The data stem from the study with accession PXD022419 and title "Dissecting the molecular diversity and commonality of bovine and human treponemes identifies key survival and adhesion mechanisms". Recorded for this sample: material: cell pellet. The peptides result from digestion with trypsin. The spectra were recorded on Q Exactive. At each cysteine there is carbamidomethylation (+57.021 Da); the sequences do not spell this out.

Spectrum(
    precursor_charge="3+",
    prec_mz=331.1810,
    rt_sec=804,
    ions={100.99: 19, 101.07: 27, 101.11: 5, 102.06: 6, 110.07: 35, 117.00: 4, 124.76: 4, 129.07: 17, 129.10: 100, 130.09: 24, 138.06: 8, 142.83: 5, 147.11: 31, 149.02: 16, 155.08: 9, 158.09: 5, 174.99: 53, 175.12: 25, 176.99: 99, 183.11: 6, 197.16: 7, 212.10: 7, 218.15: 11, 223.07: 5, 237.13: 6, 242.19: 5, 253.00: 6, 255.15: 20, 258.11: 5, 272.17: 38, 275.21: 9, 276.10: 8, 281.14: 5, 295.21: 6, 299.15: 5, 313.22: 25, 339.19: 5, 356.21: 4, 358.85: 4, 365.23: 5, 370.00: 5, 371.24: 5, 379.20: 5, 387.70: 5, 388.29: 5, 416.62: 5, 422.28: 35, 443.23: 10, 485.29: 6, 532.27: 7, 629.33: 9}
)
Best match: KALM(ox)AENAK
P(correct): 98%
Modifications: oxidation on M4
Molecular formula: C41H74N12O14S
Monoisotopic mass: 990.5168 Da
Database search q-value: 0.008
Precursor neutral mass: 990.521 Da
Order taken from the database: K1-L3, A5-N7
Peak identities: 101.11: a1+, 102.06: Imm-E, 129.10: y1-H2O+, 130.09: y1-NH3+, 147.11: y1+, 183.11: b2-NH3+, 218.15: y2+, 295.21: b3-H2O+, 313.22: b3+, 387.70: b7++, 443.23: y4-H2O+, 532.27: y5+